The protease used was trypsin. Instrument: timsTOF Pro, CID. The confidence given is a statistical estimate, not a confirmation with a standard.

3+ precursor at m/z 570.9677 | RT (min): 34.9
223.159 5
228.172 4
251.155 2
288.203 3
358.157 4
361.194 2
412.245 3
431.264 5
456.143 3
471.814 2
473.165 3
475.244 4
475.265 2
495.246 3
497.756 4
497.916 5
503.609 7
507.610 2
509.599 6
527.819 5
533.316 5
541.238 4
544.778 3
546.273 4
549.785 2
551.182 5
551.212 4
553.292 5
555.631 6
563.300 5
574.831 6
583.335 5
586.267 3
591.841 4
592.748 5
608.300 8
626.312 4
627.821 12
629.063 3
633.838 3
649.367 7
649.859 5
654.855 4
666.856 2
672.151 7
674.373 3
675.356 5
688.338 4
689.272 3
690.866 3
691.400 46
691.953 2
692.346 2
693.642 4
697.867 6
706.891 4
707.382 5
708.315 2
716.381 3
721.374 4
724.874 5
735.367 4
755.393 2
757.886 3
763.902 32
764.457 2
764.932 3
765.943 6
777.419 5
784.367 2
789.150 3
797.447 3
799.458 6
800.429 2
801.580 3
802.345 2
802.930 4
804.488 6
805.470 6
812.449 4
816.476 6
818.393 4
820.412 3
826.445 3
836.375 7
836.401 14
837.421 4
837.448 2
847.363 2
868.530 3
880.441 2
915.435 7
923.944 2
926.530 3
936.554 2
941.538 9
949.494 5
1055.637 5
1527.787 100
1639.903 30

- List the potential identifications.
  ALDNDQLHIPFRGSK
Estimated confidence: 99%

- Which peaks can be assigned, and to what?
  {"y9^2": 527.819, "y10-NH3^2": 583.335, "y10^2": 591.841, "y11^2": 649.367, "y6-NH3": 674.373, "y6": 691.400, "y12-NH3^2": 697.867, "y13-NH3^2": 755.393, "y13^2": 763.902, "y7": 804.488, "y8": 941.538, "y14": 1639.903}

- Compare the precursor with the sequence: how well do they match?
  The computed m/z is 570.9689; the error is therefore -2.1 ppm.

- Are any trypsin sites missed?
  The chain stayed uncut after R12, which makes 1.